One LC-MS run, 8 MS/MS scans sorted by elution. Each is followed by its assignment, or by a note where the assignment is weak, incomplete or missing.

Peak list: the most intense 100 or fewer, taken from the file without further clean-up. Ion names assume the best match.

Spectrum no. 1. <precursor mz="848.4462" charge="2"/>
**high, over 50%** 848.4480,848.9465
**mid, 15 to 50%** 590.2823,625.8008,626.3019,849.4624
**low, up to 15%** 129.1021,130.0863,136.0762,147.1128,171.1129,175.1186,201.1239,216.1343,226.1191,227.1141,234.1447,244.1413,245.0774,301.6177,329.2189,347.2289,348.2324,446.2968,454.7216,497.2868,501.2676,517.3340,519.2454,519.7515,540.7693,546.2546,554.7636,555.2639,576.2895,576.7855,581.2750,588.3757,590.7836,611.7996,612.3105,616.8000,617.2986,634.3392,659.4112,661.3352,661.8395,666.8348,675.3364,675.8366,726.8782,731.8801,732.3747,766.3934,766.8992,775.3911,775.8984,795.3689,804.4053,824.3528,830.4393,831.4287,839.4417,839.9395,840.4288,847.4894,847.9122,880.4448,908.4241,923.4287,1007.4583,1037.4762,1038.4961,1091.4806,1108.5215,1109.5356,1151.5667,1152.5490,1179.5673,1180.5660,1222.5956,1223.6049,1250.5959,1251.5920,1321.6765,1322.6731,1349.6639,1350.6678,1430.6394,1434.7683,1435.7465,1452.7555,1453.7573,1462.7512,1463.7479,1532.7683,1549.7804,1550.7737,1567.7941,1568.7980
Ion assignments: 147.1128 [y1 +K], 234.1447 [y2 +S], 347.2289 [y3 +L], 446.2968 [y4 +V], 517.3340 [y5 +A], 588.3757 [y6 +A], 659.4112 [y7 +A], 1452.7555 [y14], 726.8782 [y14²⁺], 244.1413 [b2 +SR], 497.2868 [b5 +PVG], 634.3392 [b6 +H], 454.7216 [b8²⁺ +C[+58.0055]L], 1037.4762 [b9 +E], 519.2454 [b9²⁺], 1108.5215 [b10 +A], 554.7636 [b10²⁺], 1179.5673 [b11 +A], 590.2823 [b11²⁺], 1250.5959 [b12 +A], 625.8008 [b12²⁺], 1349.6639 [b13 +V], 675.3364 [b13²⁺], 1462.7512 [b14 +L], 731.8801 [b14²⁺], 1549.7804 [b15 +S], 775.3911 [b15²⁺], 129.1021 [y1-H2O], 130.0863 [y1-NH3], 216.1343 [y2-H2O], 329.2189 [y3-H2O], 227.1141 [b2-NH3], 1091.4806 [b10-NH3], 546.2546 [b10-NH3²⁺], 581.2750 [b11-H2O²⁺], 616.8000 [b12-H2O²⁺], 1532.7683 [b15-NH3], 766.3934 [b15-H2O²⁺], 1151.5667 [a11], 1222.5956 [a12], 1321.6765 [a13], 839.4417 [precursor-H2O²⁺], 839.9395 [precursor-NH3²⁺], 848.4480 [precursor²⁺], 171.1129 [int(AV)], 201.1239 [int(LS)], 348.2324 [y3 isotope], 519.7515 [b9²⁺ isotope], 555.2639 [b10²⁺ isotope], 590.7836 [b11²⁺ isotope], 617.2986 [b12-H2O²⁺ isotope], 626.3019 [b12²⁺ isotope], 675.8366 [b13²⁺ isotope], 766.8992 [b15-H2O²⁺ isotope], 775.8984 [b15²⁺ isotope], 848.9465 [precursor²⁺ isotope], 1180.5660 [b11 isotope], 1223.6049 [a12 isotope], 1251.5920 [b12 isotope], 1322.6731 [a13 isotope], 1350.6678 [b13 isotope], 1453.7573 [y14 isotope], 1463.7479 [b14 isotope], 1550.7737 [b15 isotope]
Peptide call: SRPVGHC[+58.0055]LEAAAVLSK [highly likely]
Source protein: Pyruvate dehydrogenase E1 component subunit beta, mitochondrial (Pdhb, Q9D051); Precursor neutral mass: 1694.878 Da

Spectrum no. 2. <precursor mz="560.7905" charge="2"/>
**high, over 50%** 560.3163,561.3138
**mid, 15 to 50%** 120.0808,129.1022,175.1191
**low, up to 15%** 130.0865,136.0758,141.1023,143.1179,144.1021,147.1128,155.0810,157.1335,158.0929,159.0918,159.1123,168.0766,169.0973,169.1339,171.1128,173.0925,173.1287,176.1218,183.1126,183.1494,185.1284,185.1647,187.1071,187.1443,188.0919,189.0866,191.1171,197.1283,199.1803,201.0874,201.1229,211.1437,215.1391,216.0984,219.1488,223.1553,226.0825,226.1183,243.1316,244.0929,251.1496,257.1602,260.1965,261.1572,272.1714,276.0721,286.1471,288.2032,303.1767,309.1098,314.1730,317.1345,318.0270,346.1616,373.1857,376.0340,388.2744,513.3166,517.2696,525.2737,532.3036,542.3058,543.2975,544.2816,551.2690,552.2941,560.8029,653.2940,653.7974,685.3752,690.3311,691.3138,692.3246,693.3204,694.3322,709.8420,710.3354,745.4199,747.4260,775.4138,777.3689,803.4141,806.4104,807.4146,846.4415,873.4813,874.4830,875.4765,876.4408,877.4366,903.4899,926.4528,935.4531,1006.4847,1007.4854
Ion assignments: 147.1128 [y1 +K], 260.1965 [y2 +I], 532.3036 [y5 +ANS], 693.3204 [y6 +C[+58.0055]], 806.4104 [y7 +L], 935.4531 [y8 +E], 1006.4847 [y9 +A], 185.1284 [b2 +IA], 314.1730 [b3 +E], 129.1022 [y1-H2O], 130.0865 [y1-NH3], 157.1335 [a2], 807.4146 [y7 isotope], 1007.4854 [y9 isotope]
Peptide call: IAELC[+58.0055]ANSIK picked at isotope +1 [highly likely]
Source protein: Desmoplakin (Dsp, E9Q557); Precursor neutral mass: 1119.566 Da (M+1 peak)

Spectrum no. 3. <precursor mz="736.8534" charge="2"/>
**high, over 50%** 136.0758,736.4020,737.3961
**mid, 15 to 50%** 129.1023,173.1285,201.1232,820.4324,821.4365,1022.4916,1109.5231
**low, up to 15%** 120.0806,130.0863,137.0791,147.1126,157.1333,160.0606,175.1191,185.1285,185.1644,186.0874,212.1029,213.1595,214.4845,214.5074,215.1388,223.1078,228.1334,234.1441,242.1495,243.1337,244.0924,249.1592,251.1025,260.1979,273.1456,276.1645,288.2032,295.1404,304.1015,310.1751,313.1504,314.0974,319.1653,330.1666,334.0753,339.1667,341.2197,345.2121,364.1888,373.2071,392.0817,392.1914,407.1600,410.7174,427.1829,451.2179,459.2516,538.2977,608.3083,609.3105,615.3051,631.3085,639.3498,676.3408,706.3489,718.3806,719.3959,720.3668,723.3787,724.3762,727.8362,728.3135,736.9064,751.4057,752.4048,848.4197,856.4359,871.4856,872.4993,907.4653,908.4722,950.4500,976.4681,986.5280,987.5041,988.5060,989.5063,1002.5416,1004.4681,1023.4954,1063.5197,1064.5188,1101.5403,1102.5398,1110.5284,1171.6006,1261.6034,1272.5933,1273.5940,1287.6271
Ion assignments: 175.1191 [y1 +R], 276.1645 [y2 +T], 538.2977 [y4 +YV], 723.3787 [y7 +GGA], 820.4324 [y8 +P], 410.7174 [y8²⁺], 907.4653 [y9 +S], 1022.4916 [y10 +S[Formyl]], 1109.5231 [y11 +S], 1272.5933 [y12 +Y], 201.1232 [b2 +SL], 364.1888 [b3 +Y], 451.2179 [b4 +S], 706.3489 [y7-NH3], 173.1285 [a2], 186.0874 [int(GGA)], 212.1029 [int(PGG)], 223.1078 [int(YS-CO)], 251.1025 [int(YS)], 136.0758 [immonium Y], 137.0791 [immonium Y isotope], 724.3762 [y7 isotope], 821.4365 [y8 isotope], 908.4722 [y9 isotope], 1023.4954 [y10 isotope], 1110.5284 [y11 isotope], 1273.5940 [y12 isotope]
Peptide call: SLYSS[Formyl]SPGGAYVTR [highly likely]
Mods: formylation on S5; Error: -1.4 ppm; Source protein: Vimentin (Vim, P20152); Precursor neutral mass: 1471.692 Da

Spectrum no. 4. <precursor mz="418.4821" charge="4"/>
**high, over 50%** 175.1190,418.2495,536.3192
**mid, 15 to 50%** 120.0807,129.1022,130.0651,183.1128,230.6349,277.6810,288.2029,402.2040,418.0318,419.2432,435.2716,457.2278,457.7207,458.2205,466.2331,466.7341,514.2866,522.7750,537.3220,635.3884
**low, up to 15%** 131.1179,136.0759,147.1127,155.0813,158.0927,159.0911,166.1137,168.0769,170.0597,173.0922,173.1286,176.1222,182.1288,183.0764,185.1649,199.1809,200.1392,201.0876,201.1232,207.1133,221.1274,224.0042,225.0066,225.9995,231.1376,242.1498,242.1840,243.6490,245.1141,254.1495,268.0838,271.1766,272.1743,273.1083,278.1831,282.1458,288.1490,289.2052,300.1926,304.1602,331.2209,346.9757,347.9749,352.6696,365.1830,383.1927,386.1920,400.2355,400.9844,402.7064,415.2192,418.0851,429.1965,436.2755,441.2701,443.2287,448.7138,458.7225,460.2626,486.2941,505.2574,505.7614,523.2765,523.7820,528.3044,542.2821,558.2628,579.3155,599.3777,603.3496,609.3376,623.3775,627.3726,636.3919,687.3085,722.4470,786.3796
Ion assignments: 175.1190 [y1 +R], 331.2209 [y2 +R], 166.1137 [y2²⁺], 460.2626 [y3 +E], 230.6349 [y3²⁺], 288.1490 [y4²⁺ +D], 352.6696 [y5²⁺ +E], 402.2040 [y6²⁺ +V], 466.2331 [y7²⁺ +Q], 522.7750 [y8²⁺ +L], 579.3155 [y9²⁺ +L], 300.1926 [b2 +LK[Carboxymethyl]], 415.2192 [b3 +D], 514.2866 [b4 +V], 627.3726 [b5 +L], 158.0927 [y1-NH3], 558.2628 [y4-NH3], 687.3085 [y5-NH3], 786.3796 [y6-NH3], 457.2278 [y7-H2O²⁺], 457.7207 [y7-NH3²⁺], 722.4470 [b6-H2O], 486.2941 [a4], 599.3777 [a5], 441.2701 [int(DVLL)], 176.1222 [y1 isotope], 231.1376 [y3²⁺ isotope], 402.7064 [y6²⁺ isotope], 458.2205 [y7-NH3²⁺ isotope], 458.7225 [y7-NH3²⁺ 2nd isotope], 466.7341 [y7²⁺ isotope], 523.2765 [y8²⁺ isotope], 523.7820 [y8²⁺ 2nd isotope]
Peptide call: LK[Carboxymethyl]DVLLQVEDERR [more likely than not]
Precursor neutral mass: 1669.899 Da

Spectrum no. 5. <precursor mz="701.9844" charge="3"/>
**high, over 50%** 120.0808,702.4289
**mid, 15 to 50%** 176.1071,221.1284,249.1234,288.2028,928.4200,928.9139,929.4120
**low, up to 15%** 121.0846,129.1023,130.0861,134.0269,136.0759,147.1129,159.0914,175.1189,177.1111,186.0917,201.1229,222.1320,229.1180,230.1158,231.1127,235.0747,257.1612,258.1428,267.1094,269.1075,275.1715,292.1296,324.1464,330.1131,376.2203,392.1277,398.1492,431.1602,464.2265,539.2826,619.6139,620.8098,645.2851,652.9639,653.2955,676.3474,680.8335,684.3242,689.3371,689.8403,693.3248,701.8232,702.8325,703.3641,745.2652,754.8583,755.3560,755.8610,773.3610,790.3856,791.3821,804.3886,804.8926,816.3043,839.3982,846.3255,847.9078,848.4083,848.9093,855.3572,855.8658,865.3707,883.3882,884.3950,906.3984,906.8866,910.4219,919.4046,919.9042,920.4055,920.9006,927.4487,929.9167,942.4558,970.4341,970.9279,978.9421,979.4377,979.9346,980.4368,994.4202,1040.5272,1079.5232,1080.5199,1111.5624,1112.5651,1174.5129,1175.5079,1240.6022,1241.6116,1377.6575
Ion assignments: 147.1129 [y1 +K], 275.1715 [y2 +Q], 376.2203 [y3 +T], 539.2826 [y4 +Y], 676.3474 [y5 +H], 790.3856 [y6 +N], 927.4487 [y7 +H], 464.2265 [y7²⁺], 1040.5272 [y8 +L], 1111.5624 [y9 +A], 1240.6022 [y10 +E], 620.8098 [y10²⁺], 1377.6575 [y11 +H], 689.3371 [y11²⁺], 754.8583 [y12²⁺ +M], 804.3886 [y13²⁺ +V], 847.9078 [y14²⁺ +S], 928.4200 [y15²⁺ +C[+58.0055]], 978.9421 [y16²⁺ +T], 652.9639 [y16³⁺], 249.1234 [b2 +FT], 129.1023 [y1-H2O], 130.0861 [y1-NH3], 257.1612 [y2-H2O], 258.1428 [y2-NH3], 773.3610 [y6-NH3], 910.4219 [y7-NH3], 839.3982 [y14-NH3²⁺], 919.4046 [y15-H2O²⁺], 919.9042 [y15-NH3²⁺], 970.4341 [y16-NH3²⁺], 231.1127 [b2-H2O], 392.1277 [b3-H2O], 846.3255 [b7-H2O], 906.8866 [b15-NH3²⁺], 221.1284 [a2], 230.1158 [int(TQ)], 267.1094 [int(HE)], 269.1075 [int(MH)], 398.1492 [int(MHE)], 120.0808 [immonium F], 136.0759 [immonium Y], 121.0846 [immonium F isotope], 222.1320 [a2 isotope], 653.2955 [y16³⁺ isotope], 689.8403 [y11²⁺ isotope], 755.3560 [y12²⁺ isotope], 755.8610 [y12²⁺ 2nd isotope], 791.3821 [y6 isotope], 804.8926 [y13²⁺ isotope], 848.4083 [y14²⁺ isotope], 848.9093 [y14²⁺ 2nd isotope], 920.4055 [y15-NH3²⁺ isotope], 920.9006 [y15-NH3²⁺ 2nd isotope], 928.9139 [y15²⁺ isotope], 929.4120 [y15²⁺ 2nd isotope], 929.9167 [y15²⁺ 3rd isotope], 970.9279 [y16-NH3²⁺ isotope], 979.4377 [y16²⁺ isotope], 979.9346 [y16²⁺ 2nd isotope], 980.4368 [y16²⁺ 3rd isotope], 1112.5651 [y9 isotope], 1241.6116 [y10 isotope]
Peptide call: FTC[+58.0055]SVMHEALHNHYTQK [highly likely]
Precursor neutral mass: 2102.931 Da

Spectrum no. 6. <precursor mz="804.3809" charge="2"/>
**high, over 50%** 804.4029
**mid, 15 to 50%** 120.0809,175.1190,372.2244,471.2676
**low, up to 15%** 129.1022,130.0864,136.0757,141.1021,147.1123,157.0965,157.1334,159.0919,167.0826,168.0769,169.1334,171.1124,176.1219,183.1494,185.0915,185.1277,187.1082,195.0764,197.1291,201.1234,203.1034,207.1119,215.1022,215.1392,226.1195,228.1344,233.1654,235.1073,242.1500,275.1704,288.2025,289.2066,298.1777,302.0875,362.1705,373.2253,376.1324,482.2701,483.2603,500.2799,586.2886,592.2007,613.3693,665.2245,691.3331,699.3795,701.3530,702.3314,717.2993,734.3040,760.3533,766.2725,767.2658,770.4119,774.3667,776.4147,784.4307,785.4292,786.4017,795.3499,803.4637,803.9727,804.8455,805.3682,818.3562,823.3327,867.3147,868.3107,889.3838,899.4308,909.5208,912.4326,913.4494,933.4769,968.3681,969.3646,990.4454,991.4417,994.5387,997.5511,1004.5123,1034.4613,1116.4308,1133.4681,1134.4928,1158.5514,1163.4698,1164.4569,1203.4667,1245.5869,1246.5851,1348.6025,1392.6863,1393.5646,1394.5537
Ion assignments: 147.1123 [y1 +K], 275.1704 [y3 +GA], 372.2244 [y4 +P], 500.2799 [y5 +Q], 613.3693 [y6 +L], 784.4307 [y8 +GN], 997.5511 [y10 +NV], 1158.5514 [y11 +C[+58.0055]], 1245.5869 [y12 +S], 215.1022 [b2 +DV], 362.1705 [b3 +F], 823.3327 [b7], 129.1022 [y1-H2O], 130.0864 [y1-NH3], 201.1234 [y2-NH3], 483.2603 [y5-NH3], 592.2007 [b5-H2O], 187.1082 [a2], 226.1195 [int(PGA)], 120.0809 [immonium F], 373.2253 [y4 isotope], 785.4292 [y8 isotope], 1246.5851 [y12 isotope]
Peptide call: DVFSC[+58.0055]NVGNLQPGAK picked at isotope +1 [highly likely]
Source protein: von Willebrand factor A domain-containing protein 5A (Vwa5a, Q99KC8); Precursor neutral mass: 1606.747 Da (M+1 peak)

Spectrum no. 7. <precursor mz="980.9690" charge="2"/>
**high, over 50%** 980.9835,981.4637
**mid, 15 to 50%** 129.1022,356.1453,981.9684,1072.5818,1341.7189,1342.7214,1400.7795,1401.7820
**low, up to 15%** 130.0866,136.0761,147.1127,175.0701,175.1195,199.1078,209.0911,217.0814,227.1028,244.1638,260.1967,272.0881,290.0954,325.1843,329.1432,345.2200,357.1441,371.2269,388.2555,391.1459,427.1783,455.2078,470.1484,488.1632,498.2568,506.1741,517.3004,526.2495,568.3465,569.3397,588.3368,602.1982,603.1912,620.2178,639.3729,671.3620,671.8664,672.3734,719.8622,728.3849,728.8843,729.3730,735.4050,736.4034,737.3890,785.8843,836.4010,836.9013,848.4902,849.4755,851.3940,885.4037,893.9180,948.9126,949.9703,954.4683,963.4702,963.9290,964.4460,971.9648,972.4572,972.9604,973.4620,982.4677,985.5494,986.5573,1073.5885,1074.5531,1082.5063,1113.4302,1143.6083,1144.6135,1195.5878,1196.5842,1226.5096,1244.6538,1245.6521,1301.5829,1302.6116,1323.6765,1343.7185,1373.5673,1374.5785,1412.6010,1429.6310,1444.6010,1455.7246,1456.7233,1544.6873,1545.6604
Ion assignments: 147.1127 [y1 +K], 260.1967 [y2 +L], 388.2555 [y3 +Q], 517.3004 [y4 +E], 588.3368 [y5 +A], 735.4050 [y6 +F], 848.4902 [y7 +L], 985.5494 [y8 +H], 1072.5818 [y9 +S], 1143.6083 [y10 +A], 1244.6538 [y11 +T], 1341.7189 [y12 +P], 671.3620 [y12²⁺], 728.3849 [y13²⁺ +N], 785.8843 [y14²⁺ +D], 893.9180 [y16²⁺ +DT], 175.0701 [b2 +SS], 290.0954 [b3 +D], 391.1459 [b4 +T], 506.1741 [b5 +D], 620.2178 [b6 +N], 1113.4302 [b11], 1226.5096 [b12 +L], 129.1022 [y1-H2O], 130.0866 [y1-NH3], 371.2269 [y3-NH3], 719.8622 [y13-NH3²⁺], 272.0881 [b3-H2O], 488.1632 [b5-H2O], 602.1982 [b6-H2O], 603.1912 [b6-NH3], 971.9648 [precursor-H2O²⁺], 972.4572 [precursor-NH3²⁺], 199.1078 [int(PT)], 217.0814 [int(DT)], 329.1432 [int(AEQ)], 671.8664 [y12²⁺ isotope], 672.3734 [y12²⁺ 2nd isotope], 728.8843 [y13²⁺ isotope], 736.4034 [y6 isotope], 972.9604 [precursor-NH3²⁺ isotope], 973.4620 [precursor-NH3²⁺ 2nd isotope], 986.5573 [y8 isotope], 1073.5885 [y9 isotope], 1144.6135 [y10 isotope], 1245.6521 [y11 isotope], 1342.7214 [y12 isotope], 1343.7185 [y12 2nd isotope]
Peptide call: SSDTDNPTASHLFAEQLK [almost certain]
Mods: none; Error: +3.1 ppm; Source protein: Unconventional myosin-Ig (Myo1g, Q5SUA5); Precursor neutral mass: 1959.923 Da

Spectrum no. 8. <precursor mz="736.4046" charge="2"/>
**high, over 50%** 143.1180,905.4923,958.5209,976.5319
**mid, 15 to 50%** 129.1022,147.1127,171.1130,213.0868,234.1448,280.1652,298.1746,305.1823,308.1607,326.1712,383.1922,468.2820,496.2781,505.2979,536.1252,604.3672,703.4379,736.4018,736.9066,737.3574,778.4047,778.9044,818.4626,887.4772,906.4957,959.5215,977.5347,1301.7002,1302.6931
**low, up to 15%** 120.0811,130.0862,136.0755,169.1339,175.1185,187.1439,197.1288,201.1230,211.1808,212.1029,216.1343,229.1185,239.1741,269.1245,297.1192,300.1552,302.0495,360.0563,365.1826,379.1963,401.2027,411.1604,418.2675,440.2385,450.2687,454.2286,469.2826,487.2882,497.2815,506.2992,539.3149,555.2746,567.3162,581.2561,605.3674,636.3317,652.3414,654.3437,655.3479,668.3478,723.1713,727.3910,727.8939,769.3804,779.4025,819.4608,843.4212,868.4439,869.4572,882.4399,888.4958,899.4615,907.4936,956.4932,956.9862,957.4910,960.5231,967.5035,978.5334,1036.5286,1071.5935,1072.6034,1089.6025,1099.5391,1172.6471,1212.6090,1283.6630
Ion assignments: 147.1127 [y1 +K], 234.1448 [y2 +S], 305.1823 [y3 +A], 418.2675 [y4 +L], 505.2979 [y5 +S], 604.3672 [y6 +V], 703.4379 [y7 +V], 818.4626 [y8 +D], 905.4923 [y9 +S], 976.5319 [y10 +A], 1089.6025 [y11 +I], 1172.6471 [y12 +T[Dehydrated]], 1301.7002 [y13 +E], 171.1130 [b2 +GL], 300.1552 [b3 +E], 383.1922 [b4 +T[Dehydrated]], 496.2781 [b5 +I], 567.3162 [b6 +A], 654.3437 [b7 +S], 769.3804 [b8 +D], 868.4439 [b9 +V], 967.5035 [b10 +V], 129.1022 [y1-H2O], 130.0862 [y1-NH3], 216.1343 [y2-H2O], 487.2882 [y5-H2O], 887.4772 [y9-H2O], 958.5209 [y10-H2O], 1071.5935 [y11-H2O], 365.1826 [b4-H2O], 636.3317 [b7-H2O], 1036.5286 [b11-H2O], 143.1180 [a2], 468.2820 [a5], 727.3910 [precursor-H2O²⁺], 736.4018 [precursor²⁺], 169.1339 [int(T[Dehydrated]I-CO)], 197.1288 [int(T[Dehydrated]I)], 201.1230 [int(SL)], 213.0868 [int(ET[Dehydrated])], 308.1607 [int(LET[Dehydrated]-H2O)], 326.1712 [int(LET[Dehydrated])], 401.2027 [int(SDVV)], 469.2826 [a5 isotope], 497.2815 [b5 isotope], 506.2992 [y5 isotope], 605.3674 [y6 isotope], 655.3479 [b7 isotope], 727.8939 [precursor-H2O²⁺ isotope], 736.9066 [precursor²⁺ isotope], 819.4608 [y8 isotope], 906.4957 [y9 isotope], 907.4936 [y9 2nd isotope], 959.5215 [y10-H2O isotope], 960.5231 [y10-H2O 2nd isotope], 977.5347 [y10 isotope], 978.5334 [y10 2nd isotope], 1072.6034 [y11-H2O isotope], 1302.6931 [y13 isotope]
Peptide call: GLET[Dehydrated]IASDVVSLASK [highly likely]
Mods: dehydration on T4; Error: +1.1 ppm; Source protein: Dihydrolipoyllysine-residue acetyltransferase component of pyruvate dehydrogenase complex, mitochondrial (Dlat, Q8BMF4); Precursor neutral mass: 1470.795 Da

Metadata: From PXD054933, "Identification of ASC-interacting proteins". The biological source of the sample is Mus musculus. Sample details: material: bone marrow-derived macrophages; genotype: wild type; treatment: LPS plus ATP; dose: LPS 500 ng/mL, ATP 5 mM; extract: anti-ASC immunoprecipitation. Protein cleavage by trypsin. The peptide ions were fragmented by HCD; the mass spectrometer was Q Exactive HF.